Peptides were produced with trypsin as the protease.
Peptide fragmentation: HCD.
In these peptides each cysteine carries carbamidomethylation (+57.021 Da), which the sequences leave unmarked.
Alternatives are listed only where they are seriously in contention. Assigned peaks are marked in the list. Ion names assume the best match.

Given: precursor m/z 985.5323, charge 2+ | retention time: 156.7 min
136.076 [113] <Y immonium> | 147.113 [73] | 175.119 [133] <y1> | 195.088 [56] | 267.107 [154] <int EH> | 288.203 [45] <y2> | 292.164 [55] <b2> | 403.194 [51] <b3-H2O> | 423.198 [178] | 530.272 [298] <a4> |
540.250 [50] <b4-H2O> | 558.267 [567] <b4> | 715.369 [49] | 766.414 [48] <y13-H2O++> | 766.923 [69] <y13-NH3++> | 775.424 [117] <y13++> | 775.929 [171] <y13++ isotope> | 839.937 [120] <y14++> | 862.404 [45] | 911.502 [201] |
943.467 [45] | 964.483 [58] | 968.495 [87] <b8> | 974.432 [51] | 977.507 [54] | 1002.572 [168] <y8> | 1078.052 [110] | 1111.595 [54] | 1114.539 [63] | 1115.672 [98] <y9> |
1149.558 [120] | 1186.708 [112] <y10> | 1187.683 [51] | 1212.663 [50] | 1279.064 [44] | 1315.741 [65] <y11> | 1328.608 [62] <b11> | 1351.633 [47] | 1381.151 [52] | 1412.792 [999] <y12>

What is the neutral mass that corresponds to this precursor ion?
From (m/z − 1.00728) × 2 we get 1969.050 Da.

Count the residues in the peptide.
Residues: 16.

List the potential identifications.
YKEHPEALSCLLLQLR
Chance of being right: 99%

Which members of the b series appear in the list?
b2, b4, b8 and b11.

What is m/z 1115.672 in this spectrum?
That peak, m/z 1115.672, is y9: the last 9 residues (LSCLLLQLR), charge 1+.